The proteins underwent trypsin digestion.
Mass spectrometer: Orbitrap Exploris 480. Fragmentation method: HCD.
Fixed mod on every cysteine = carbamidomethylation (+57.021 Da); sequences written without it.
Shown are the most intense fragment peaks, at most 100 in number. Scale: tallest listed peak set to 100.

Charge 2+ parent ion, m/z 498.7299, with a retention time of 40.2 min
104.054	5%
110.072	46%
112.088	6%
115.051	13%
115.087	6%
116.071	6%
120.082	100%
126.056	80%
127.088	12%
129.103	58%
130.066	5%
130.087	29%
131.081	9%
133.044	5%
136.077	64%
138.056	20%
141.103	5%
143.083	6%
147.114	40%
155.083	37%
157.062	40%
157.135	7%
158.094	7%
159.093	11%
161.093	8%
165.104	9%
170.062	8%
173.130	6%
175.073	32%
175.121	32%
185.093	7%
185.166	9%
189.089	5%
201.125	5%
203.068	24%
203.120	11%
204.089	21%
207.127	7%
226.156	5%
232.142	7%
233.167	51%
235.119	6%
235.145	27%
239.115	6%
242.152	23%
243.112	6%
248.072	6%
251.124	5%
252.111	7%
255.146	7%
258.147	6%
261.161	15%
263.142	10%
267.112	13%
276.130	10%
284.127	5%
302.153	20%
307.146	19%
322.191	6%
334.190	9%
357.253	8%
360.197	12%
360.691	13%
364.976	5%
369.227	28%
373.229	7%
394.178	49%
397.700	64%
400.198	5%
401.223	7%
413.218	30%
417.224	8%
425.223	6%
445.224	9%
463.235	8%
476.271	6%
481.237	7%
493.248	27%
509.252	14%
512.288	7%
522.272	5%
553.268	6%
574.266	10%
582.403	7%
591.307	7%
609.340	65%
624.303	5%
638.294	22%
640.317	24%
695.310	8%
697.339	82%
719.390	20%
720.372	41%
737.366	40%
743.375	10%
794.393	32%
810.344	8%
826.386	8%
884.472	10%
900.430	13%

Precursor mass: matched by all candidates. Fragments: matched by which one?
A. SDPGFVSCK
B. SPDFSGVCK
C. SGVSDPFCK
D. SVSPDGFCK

The peptide is SDPGFVSCK (A).

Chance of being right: 99%
Peak assignments:
147.114 y1
307.146 y2
394.178 y3
493.248 y4
640.317 y5
697.339 y6
794.393 y7
397.700 y7 2+
203.068 b2
129.103 y1-H2O
130.087 y1-NH3
175.073 a2
302.153 PGF internal
401.223 PGFV internal
120.082 imm F
133.044 imm C(cam)